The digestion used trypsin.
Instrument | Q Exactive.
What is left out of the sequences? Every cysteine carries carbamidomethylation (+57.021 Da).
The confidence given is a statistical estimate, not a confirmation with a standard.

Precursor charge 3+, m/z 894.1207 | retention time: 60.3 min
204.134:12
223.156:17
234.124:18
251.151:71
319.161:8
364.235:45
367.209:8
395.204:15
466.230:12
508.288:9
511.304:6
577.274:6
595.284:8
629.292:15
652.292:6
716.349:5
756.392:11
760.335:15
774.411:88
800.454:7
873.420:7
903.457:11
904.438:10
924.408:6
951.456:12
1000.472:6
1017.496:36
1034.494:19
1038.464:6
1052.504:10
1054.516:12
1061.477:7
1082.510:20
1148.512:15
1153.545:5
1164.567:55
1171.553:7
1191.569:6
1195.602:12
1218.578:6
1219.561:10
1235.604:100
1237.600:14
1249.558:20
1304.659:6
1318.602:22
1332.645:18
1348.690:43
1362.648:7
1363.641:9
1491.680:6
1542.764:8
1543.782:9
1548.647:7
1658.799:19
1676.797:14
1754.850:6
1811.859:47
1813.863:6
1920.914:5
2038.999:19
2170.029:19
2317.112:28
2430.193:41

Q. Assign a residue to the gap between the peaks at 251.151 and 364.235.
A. It works out to 113.084, which fits leucine or isoleucine (L/I) (residue mass 113.084).

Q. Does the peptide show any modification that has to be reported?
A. None.

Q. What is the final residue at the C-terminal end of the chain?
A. R (arginine).

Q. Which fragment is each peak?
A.
774.411: y(8)
903.457: y(9) +E
1017.496: y(10) +N
1164.567: y(11) +F
1235.604: y(12) +A
1348.690: y(13) +I
1542.764: y(15) +GH
1754.850: y(17) +PD
1811.859: y(18) +G
2038.999: y(21) +GGI
2170.029: y(22) +M
2317.112: y(23) +F
2430.193: y(24) +L
251.151: b(2) +IH
364.235: b(3) +L
511.304: b(4) +F
756.392: b(7) +MGG
1195.602: b(12)
1332.645: b(13) +H
1000.472: y(10)-NH3
1218.578: y(12)-NH3
223.156: a(2)
1304.659: a(13)

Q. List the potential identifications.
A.
#1 IHLFMGGIGPDGHIAFNEPGSSLASR (prob. 99%)
Likely interfering peptide: VSAHINEAETHELTSGMLMYFDGK (3+, m/z 894.08): y(2) 204.134, y(3) 319.161, b(4) 395.204, y(4) 466.230, b(5) 508.288, y(5) 629.292, y(6) 760.335, y(7) 873.420, b(9) 951.456, b(10) 1052.504, y(9) 1061.477, y(10) 1148.512, y(11) 1249.558, b(12) 1318.602, y(12) 1362.648, y(13) 1491.680, b(16) 1676.797, b(18) 1920.914